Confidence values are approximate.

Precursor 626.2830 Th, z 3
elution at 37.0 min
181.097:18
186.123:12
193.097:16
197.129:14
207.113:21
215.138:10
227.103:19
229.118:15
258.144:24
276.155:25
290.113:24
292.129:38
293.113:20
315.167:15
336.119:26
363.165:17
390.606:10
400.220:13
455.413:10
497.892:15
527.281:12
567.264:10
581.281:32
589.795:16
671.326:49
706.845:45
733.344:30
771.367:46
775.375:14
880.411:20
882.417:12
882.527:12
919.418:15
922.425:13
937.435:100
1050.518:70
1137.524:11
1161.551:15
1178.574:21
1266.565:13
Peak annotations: {"y2": 276.155, "y6": 733.344, "y7": 880.411, "y8": 937.435, "y9": 1050.518, "y10": 1178.574, "y10 2+": 589.795, "y11 2+": 671.326, "y12 2+": 706.845, "y13 2+": 771.367, "b3": 336.119, "y2-H2O": 258.144, "y8-H2O": 919.418, "y10-NH3": 1161.551, "y10-NH3 2+": 581.281, "internal YQ": 292.129, "internal YE": 293.113, "internal AYQ": 363.165}
Candidate: DGYEAYQLGFGERDEK
Match confidence: very strong, 99%
Formula: C82H117N21O30
Precursor error: -0.2 ppm
Matched intensity: 67%
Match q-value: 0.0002
Protein match: Large ribosomal subunit protein uL3 (rplC, Q8KAH2)
Location: 43-58
Organism: Chlorobaculum tepidum
Precursor neutral mass: 1875.827 Da
Residues whose order the peaks leave open: D1-Y3, G11-D14, E15-K16

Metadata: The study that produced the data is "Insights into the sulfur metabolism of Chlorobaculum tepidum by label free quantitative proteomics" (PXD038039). Taxon: Chlorobaculum tepidum TLS. The sample: material: extracellular sulfur globules; time: 20 hours post incubation. The protease used was trypsin. MS/MS fragmentation: HCD.